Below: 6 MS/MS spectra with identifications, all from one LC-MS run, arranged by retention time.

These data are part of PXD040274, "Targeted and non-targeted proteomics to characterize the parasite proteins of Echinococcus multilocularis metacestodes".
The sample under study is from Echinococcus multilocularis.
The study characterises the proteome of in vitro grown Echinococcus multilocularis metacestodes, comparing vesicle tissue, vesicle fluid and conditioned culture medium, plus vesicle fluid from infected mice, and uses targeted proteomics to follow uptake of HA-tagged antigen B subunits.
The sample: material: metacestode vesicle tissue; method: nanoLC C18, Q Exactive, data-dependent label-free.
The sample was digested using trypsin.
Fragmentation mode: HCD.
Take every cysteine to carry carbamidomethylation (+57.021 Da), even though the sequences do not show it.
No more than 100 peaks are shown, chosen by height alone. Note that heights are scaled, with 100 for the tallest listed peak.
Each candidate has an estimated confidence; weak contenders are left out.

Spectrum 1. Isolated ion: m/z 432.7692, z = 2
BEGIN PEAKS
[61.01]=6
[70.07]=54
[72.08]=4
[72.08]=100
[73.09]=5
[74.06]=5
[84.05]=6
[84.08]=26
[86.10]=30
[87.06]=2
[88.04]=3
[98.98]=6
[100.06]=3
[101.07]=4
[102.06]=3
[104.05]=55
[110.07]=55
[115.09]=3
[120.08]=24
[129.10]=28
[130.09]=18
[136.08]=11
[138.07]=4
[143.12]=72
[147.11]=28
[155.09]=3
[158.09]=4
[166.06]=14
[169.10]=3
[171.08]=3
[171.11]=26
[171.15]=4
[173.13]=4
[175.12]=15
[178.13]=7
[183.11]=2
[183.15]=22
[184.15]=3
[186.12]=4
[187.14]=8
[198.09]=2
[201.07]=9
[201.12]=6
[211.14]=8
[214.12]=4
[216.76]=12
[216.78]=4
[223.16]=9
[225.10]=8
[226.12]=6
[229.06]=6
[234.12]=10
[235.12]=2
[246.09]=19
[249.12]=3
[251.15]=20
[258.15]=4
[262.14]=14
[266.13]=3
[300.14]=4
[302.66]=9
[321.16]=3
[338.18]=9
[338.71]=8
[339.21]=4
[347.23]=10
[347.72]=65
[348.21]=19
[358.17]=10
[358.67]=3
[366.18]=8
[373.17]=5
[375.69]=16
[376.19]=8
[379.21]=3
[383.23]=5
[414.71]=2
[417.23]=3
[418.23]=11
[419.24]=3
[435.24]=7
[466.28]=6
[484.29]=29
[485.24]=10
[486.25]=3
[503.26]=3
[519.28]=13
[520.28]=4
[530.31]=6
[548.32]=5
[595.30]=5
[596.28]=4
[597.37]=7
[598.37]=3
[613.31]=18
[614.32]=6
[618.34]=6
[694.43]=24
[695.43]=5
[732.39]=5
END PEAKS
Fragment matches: 147.11 y1+ +K, 347.23 y3+ +SL, 484.29 y4+ +H, 597.37 y5+ +L, 694.43 y6+ +P, 347.72 y6++, 383.23 y7++ +A, 171.11 b2+ +VA, 129.10 y1-H2O+, 130.09 y1-NH3+, 466.28 y4-H2O+, 338.71 y6-H2O++, 143.12 a2+, 169.10 internal AP, 173.13 internal SL-CO, 183.11 internal SL-H2O, 183.15 internal PL-CO, 201.12 internal SL, 211.14 internal PL, 223.16 internal LH-CO, 225.10 internal HS, 251.15 internal LH, 338.18 internal LHS, 435.24 internal PLHS, 548.32 internal PLHSL, 70.07 imm. P, 72.08 imm. V, 84.08 imm. K-NH3, 86.10 imm. L/I, 110.07 imm. H, 73.09 imm. V iso1, 184.15 internal PL-CO iso1, 348.21 y6++ iso1, 695.43 y6+ iso1
Putative peptide: VAPLHSLK
Confidence: firm, 99%
Next best: -

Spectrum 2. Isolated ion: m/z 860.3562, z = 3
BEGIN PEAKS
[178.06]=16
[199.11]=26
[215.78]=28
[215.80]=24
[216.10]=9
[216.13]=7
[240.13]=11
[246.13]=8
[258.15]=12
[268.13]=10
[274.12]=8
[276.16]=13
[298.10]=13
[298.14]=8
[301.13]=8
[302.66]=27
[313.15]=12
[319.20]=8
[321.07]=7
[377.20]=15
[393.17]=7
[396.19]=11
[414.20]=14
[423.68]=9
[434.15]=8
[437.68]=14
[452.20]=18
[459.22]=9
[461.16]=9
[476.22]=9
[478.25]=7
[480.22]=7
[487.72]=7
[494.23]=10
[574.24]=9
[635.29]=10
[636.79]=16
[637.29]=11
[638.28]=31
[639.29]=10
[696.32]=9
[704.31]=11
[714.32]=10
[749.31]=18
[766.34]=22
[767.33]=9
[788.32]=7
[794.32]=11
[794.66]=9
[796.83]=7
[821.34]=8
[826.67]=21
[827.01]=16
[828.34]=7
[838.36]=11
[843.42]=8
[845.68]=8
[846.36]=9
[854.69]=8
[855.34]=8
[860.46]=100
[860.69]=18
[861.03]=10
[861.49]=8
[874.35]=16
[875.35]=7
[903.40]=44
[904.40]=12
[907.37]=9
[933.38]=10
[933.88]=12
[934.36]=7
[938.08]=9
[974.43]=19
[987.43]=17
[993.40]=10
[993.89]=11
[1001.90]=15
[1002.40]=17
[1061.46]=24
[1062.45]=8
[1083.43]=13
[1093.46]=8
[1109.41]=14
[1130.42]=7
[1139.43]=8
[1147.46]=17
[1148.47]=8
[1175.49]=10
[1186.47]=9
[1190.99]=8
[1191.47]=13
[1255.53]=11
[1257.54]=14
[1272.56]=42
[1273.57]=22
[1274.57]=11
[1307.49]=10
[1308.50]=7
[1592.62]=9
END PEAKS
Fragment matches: 276.16 y2+ +EK, 377.20 y3+ +T, 478.25 y4+ +T, 638.28 y5+ +C, 766.34 y6+ +Q, 903.40 y7+ +H, 452.20 y7++, 974.43 y8+ +A, 487.72 y8++, 1061.46 y9+ +S, 1175.49 y10+ +N, 1272.56 y11+ +P, 636.79 y11++, 1592.62 y13+ +CC, 796.83 y13++, 933.38 y15++ +CI, 1001.90 y16++ +H, 1083.43 y17++ +Y, 1190.99 y19++ +SQ, 826.67 y20+++ +P, 199.11 b2+ +TP, 414.20 b4+ +SQ, 714.32 b6+ +YH, 874.35 b7+ +C, 437.68 b7++, 987.43 b8+ +I, 494.23 b8++, 1147.46 b9+ +C, 574.24 b9++, 1307.49 b10+ +C, 907.37 b15++, 749.31 y6-NH3+, 1255.53 y11-NH3+, 788.32 y13-NH3++, 993.40 y16-NH3++, 268.13 b3-H2O+, 396.19 b4-H2O+, 696.32 b6-H2O+, 1130.42 b9-NH3+, 794.32 b13-H2O++, 258.15 a3+, 846.36 a7+, 854.69 parent-NH3+++, 216.10 internal SQ, 246.13 internal CI-CO, 274.12 internal CI, 298.10 internal HC, 301.13 internal YH, 313.15 internal PSQ, 321.07 internal CC, 434.15 internal CIC, 476.22 internal PSQY, 635.29 internal PNSAHQ, 637.29 y11++ iso1, 639.29 y5+ iso1, 767.33 y6+ iso1, 827.01 y20+++ iso1, 875.35 b7+ iso1, 904.40 y7+ iso1, 933.88 y15++ iso1, 993.89 y16-NH3++ iso1, 1002.40 y16++ iso1, 1148.47 b9+ iso1, 1273.57 y11+ iso1, 1274.57 y11+ iso2, 1308.50 b10+ iso1
Putative peptide: TPSQYHCICCPNSAHQCTTEK
Confidence: firm, 99%
Next best: -

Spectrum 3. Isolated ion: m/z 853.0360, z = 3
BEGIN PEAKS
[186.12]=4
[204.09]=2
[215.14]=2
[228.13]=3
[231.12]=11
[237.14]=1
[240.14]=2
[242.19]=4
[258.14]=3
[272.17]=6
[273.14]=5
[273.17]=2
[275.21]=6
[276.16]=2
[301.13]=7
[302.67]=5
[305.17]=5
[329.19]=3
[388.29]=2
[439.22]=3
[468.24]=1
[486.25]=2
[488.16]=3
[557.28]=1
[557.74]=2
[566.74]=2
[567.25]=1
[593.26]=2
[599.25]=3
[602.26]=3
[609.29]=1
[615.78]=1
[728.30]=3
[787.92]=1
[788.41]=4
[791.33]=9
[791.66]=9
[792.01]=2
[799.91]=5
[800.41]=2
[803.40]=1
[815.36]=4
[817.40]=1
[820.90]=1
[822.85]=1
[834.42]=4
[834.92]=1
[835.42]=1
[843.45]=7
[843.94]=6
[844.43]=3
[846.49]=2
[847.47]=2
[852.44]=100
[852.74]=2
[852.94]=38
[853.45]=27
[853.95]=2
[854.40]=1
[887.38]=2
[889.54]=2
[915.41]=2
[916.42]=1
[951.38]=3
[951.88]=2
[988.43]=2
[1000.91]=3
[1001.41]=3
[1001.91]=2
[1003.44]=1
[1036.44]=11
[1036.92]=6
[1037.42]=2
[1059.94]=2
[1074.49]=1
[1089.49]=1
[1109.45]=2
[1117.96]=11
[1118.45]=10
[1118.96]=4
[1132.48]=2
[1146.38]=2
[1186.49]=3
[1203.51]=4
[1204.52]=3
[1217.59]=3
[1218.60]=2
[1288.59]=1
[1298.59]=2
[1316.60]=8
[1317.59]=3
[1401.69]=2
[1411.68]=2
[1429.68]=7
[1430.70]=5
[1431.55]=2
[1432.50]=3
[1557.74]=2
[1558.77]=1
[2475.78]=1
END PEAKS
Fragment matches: 276.16 y2+ +EK, 439.22 y3+ +Y, 599.25 y4+ +C, 728.30 y5+ +E, 951.38 y15++, 1000.91 y16++ +V, 1036.44 y17++ +A, 1117.96 y18++ +Y, 1186.49 y19++ +H, 791.33 y19+++, 186.12 b2+ +GK, 486.25 b4+ +HY, 557.28 b5+ +A, 1411.68 b12+, 915.41 b16++, 1059.94 b18++ +EC, 258.14 y2-H2O+, 1109.45 y18-NH3++, 305.17 b3-H2O+, 468.24 b4-H2O+, 1132.48 b19-H2O++, 791.66 y19+++ iso1, 951.88 y15++ iso1, 1001.41 y16++ iso1, 1001.91 y16++ iso2
Putative peptide: GKHYAVNCPLRDGMDDECYEK
Confidence: firm, 99%
Next best: -

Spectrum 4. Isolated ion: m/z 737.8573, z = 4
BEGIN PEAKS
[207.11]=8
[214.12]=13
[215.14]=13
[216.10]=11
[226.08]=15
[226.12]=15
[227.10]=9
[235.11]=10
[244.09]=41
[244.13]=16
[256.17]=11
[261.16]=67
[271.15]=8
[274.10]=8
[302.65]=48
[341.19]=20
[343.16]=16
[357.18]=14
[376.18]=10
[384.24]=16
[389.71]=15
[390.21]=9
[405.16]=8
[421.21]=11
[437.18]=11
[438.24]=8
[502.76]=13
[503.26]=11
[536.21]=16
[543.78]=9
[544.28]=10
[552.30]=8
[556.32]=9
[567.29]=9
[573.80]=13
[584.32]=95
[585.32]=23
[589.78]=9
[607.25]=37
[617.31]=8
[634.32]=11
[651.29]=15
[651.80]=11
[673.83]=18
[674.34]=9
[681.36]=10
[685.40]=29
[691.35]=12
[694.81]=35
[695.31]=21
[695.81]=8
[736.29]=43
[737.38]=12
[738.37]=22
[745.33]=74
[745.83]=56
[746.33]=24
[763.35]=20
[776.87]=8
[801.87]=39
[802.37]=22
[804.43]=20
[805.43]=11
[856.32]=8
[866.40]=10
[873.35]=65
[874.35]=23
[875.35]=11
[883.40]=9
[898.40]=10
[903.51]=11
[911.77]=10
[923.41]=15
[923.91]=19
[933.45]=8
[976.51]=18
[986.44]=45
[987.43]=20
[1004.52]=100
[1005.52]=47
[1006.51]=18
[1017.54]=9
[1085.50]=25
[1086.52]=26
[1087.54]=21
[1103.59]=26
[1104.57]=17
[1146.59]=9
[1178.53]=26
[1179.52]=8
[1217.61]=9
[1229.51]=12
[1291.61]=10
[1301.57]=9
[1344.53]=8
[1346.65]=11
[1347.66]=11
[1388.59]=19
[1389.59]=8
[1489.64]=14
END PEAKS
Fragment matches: 261.16 y2+ +NK, 376.18 y3+ +D, 536.21 y4+ +C, 607.25 y5+ +A, 873.35 y7+ +HE, 437.18 y7++, 986.44 y8+ +L, 1085.50 y9+ +V, 1301.57 y11+ +SE, 651.29 y11++, 1388.59 y12+ +S, 694.81 y12++, 1489.64 y13+ +T, 745.33 y13++, 801.87 y14++ +I, 866.40 y15++ +E, 923.41 y16++ +N, 584.32 b5+, 681.36 b6+ +P, 341.19 b6++, 389.71 b7++ +P, 438.24 b8++ +P, 1004.52 b9+ +E, 502.76 b9++, 1103.59 b10+ +V, 552.30 b10++, 1217.61 b11+ +N, 1346.65 b12+ +E, 673.83 b12++, 244.13 y2-NH3+, 856.32 y7-NH3+, 567.29 b5-NH3+, 543.78 b10-NH3++, 556.32 a5+, 976.51 a9+, 214.12 internal VN, 215.14 internal IT, 216.10 internal NE-CO, 226.08 internal NE-H2O, 227.10 internal PE, 244.09 internal NE, 271.15 internal NR, 343.16 internal EVN, 357.18 internal ELN, 384.24 internal LNR, 405.16 internal TSSE, 421.21 internal PPPE, 634.32 internal PPPEVN, 390.21 b7++ iso1, 503.26 b9++ iso1, 585.32 b5+ iso1, 651.80 y11++ iso1, 674.34 b12++ iso1, 695.31 y12++ iso1, 695.81 y12++ iso2, 745.83 y13++ iso1, 746.33 y13++ iso2, 802.37 y14++ iso1, 874.35 y7+ iso1, 875.35 y7+ iso2, 923.91 y16++ iso1, 987.43 y8+ iso1, 1005.52 b9+ iso1, 1347.66 b12+ iso1, 1389.59 y12+ iso1
Putative peptide: AELNRPPPEVNEITSSEVLHEACDNK
Confidence: firm, 99%
Next best: -

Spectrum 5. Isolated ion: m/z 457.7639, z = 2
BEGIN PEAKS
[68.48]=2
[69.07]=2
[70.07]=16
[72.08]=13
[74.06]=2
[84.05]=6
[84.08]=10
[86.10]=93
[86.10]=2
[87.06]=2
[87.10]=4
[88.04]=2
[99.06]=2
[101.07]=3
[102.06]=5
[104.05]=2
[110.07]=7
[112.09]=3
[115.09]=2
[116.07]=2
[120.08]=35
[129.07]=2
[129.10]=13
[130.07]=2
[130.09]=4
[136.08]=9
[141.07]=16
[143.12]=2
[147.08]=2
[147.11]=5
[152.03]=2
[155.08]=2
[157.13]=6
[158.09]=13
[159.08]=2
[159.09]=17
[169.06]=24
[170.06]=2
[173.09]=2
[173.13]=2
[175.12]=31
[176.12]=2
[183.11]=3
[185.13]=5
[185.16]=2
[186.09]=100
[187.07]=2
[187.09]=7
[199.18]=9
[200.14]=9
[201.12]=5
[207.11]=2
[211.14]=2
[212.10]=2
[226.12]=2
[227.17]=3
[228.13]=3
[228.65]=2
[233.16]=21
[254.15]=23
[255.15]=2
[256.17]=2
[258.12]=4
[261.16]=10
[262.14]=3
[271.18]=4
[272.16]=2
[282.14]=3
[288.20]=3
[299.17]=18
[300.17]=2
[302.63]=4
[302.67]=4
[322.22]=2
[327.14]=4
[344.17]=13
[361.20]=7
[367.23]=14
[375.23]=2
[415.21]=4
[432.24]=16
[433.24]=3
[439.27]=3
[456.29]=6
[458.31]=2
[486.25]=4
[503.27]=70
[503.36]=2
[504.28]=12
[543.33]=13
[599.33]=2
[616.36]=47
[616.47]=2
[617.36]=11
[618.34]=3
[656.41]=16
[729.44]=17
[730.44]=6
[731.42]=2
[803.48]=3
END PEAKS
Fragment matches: 175.12 y1+ +R, 361.20 y2+ +W, 432.24 y3+ +A, 503.27 y4+ +A, 616.36 y5+ +L, 729.44 y6+ +L, 186.09 b2+ +AN, 299.17 b3+ +L, 344.17 y2-NH3+, 415.21 y3-NH3+, 486.25 y4-NH3+, 599.33 y5-NH3+, 169.06 b2-NH3+, 282.14 b3-NH3+, 158.09 a2+, 271.18 a3+, 157.13 internal LA-CO, 185.13 internal LA, 199.18 internal LL-CO, 200.14 internal NL-CO, 227.17 internal LL, 228.13 internal NL, 256.17 internal LAA, 258.12 internal AW, 86.10 imm. L/I, 87.06 imm. N, 112.09 imm. R-NH3, 159.09 imm. W, 87.10 imm. L/I iso1, 170.06 b2-NH3+ iso1, 176.12 y1+ iso1, 187.09 b2+ iso1, 300.17 b3+ iso1, 433.24 y3+ iso1, 504.28 y4+ iso1, 617.36 y5+ iso1, 730.44 y6+ iso1
Putative peptide: ANLLAAWR
Confidence: firm, 99%
Next best: -

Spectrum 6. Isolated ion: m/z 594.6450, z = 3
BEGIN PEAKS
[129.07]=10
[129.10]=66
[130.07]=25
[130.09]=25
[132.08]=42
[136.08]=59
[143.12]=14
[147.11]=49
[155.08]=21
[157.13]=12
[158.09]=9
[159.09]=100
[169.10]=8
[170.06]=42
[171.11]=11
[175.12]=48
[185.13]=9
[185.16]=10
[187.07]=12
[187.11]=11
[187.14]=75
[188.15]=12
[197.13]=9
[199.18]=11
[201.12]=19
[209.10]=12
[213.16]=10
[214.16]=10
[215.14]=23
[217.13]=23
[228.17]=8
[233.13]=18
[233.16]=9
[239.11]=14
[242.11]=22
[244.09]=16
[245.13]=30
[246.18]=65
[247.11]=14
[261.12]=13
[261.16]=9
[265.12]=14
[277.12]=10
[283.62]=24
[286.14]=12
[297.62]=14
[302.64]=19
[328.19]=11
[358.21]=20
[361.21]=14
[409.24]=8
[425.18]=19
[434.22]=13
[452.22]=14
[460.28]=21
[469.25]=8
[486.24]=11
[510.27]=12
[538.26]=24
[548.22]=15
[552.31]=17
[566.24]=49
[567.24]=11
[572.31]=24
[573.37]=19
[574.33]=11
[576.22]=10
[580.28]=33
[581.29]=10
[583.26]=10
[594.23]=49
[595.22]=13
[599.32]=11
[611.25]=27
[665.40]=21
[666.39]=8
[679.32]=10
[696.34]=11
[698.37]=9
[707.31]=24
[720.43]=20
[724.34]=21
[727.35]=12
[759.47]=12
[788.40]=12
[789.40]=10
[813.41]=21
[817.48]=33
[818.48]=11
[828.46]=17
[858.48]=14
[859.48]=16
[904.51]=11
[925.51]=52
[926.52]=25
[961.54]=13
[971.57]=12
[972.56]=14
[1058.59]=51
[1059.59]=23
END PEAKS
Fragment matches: 147.11 y1+ +K, 246.18 y2+ +V, 361.21 y3+ +D, 460.28 y4+ +V, 720.43 y6+ +FI, 817.48 y7+ +P, 409.24 y7++, 904.51 y8+ +S, 961.54 y9+ +G, 1058.59 y10+ +P, 611.25 b5+, 724.34 b6+ +I, 129.10 y1-H2O+, 130.09 y1-NH3+, 228.17 y2-H2O+, 583.26 a5+, 696.34 a6+, 242.11 internal PGS, 328.19 internal IVD, 358.21 internal PFI, 425.18 internal GETH, 486.24 internal PGSPF, 572.31 internal PFIVD, 599.32 internal PGSPFI, 159.09 imm. W, 818.48 y7+ iso1, 1059.59 y10+ iso1
Putative peptide: WGETHIPGSPFIVDVK
Confidence: firm, 99%
Next best: -